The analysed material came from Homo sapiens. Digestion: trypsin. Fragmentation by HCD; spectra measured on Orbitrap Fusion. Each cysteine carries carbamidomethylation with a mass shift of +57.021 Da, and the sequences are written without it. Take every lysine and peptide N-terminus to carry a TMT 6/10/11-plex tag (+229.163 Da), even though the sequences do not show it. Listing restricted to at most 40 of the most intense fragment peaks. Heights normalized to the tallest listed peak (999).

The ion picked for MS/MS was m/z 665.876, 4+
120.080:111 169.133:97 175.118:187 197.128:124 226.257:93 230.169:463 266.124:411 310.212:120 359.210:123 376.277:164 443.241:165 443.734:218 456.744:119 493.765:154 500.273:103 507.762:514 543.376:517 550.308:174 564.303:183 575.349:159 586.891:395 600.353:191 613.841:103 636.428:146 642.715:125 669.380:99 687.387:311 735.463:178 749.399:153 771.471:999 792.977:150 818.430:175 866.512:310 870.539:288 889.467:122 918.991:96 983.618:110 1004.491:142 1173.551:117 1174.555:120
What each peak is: 543.376 y6++, 230.169 tag ion, 586.891 y7++, 687.387 b4, 600.353 b3, 818.430 b5, 376.277 y1, 636.428 y8++, 1004.491 b7, 359.210 b1, 889.467 b6, 669.380 b4-H2O
First choice: ELQSMADQEQVSPAAIKK
Chance of being right: 0.99
Could also be: none in contention
Intensity explained: 33% | Backbone bonds with an ion: 10 of 17 | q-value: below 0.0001 | Species: Homo sapiens | Observed mass: 2659.475 Da